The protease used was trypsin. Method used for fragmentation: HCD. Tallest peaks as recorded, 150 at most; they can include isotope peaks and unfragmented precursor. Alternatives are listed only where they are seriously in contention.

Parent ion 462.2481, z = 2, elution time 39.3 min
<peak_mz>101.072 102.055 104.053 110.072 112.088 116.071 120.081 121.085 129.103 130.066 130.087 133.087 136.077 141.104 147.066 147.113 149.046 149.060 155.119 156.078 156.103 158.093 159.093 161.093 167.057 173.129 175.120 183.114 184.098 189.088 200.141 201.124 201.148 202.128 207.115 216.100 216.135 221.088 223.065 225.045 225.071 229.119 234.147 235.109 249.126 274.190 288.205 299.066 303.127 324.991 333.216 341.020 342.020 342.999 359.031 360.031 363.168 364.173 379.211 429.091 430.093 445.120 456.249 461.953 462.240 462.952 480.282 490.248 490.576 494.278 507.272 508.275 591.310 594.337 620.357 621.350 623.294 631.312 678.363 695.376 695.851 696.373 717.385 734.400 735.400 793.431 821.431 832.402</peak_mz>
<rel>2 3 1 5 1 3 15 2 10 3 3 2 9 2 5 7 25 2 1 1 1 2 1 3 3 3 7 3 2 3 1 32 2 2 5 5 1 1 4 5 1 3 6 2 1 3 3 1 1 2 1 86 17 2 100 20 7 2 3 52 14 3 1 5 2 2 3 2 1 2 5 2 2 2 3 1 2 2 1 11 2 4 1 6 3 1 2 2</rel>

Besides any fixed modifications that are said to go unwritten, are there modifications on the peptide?
Nope.

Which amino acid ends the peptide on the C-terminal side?
The residue is lysine (K).

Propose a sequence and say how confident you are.
DLTNFVSK (probable)

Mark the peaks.
120.08: imm(F); 121.09: imm(F)+i; 129.10: y1-H2O; 130.09: y1-NH3; 147.11: y1; 201.12: a2; 202.13: a2+i; 216.14: y2-H2O; 229.12: b2; 234.15: y2; 333.22: y3; 480.28: y4; 695.38: y6; 696.37: y6+i

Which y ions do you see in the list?
y1, y2, y3, y4 and y6.